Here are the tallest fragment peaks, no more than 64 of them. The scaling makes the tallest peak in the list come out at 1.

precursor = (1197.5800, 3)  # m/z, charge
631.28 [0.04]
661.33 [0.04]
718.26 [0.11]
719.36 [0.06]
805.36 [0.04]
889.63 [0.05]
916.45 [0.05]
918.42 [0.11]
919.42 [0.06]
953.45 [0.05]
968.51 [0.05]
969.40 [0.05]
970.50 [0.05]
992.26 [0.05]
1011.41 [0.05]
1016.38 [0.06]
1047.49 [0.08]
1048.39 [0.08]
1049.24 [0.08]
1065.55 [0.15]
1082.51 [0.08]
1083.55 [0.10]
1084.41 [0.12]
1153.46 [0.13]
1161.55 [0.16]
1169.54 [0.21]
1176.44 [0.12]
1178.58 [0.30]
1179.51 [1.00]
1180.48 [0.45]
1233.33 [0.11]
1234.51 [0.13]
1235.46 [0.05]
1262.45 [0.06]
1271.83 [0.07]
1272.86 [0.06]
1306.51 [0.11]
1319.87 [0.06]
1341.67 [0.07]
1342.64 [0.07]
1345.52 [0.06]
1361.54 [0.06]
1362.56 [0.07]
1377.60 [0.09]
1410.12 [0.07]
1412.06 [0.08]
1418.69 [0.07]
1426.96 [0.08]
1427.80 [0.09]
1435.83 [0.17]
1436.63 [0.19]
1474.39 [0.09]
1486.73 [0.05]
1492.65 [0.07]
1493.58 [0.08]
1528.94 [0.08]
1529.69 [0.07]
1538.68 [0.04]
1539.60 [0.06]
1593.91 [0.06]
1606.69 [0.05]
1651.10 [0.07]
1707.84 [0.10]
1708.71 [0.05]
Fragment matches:
* 661.33 = y5+
* 718.26 = y6+
* 719.36 = y6+ isotope
* 918.42 = y8+
* 919.42 = y8+ isotope
* 1047.49 = y9+
* 1176.44 = y10+
* 1178.58 = b10-NH3+
* 1179.51 = b20++
* 1233.33 = y22++ or y11+
* 1342.64 = b11+
* 1361.54 = y12+
* 1362.56 = y12+ isotope
* 1427.80 = b25-H2O++
* 1436.63 = b25++
* 1492.65 = y13+
* 1493.58 = y13+ isotope
* 1529.69 = b27++
Peptide candidates:
1) M(ox)FFLIDKVNAFNQDITALMQGEETVGEEDIR via the M+1 peak	0.80
2) MFFLIDKVNAFNQDITALM(ox)QGEETVGEEDIR via the M+1 peak	0.10
Neutral mass: 3589.718 Da (M+1 peak)

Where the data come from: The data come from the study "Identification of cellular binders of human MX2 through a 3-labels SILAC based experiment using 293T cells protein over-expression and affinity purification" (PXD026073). The material is from Homo sapiens. Experimental condition: strain: 293T; material: cell lysate; extract: streptavidin affinity purification. Proteins were digested with trypsin. Measured on LTQ Orbitrap Velos. Fragment masses are of low resolution, good to about 0.5 m/z.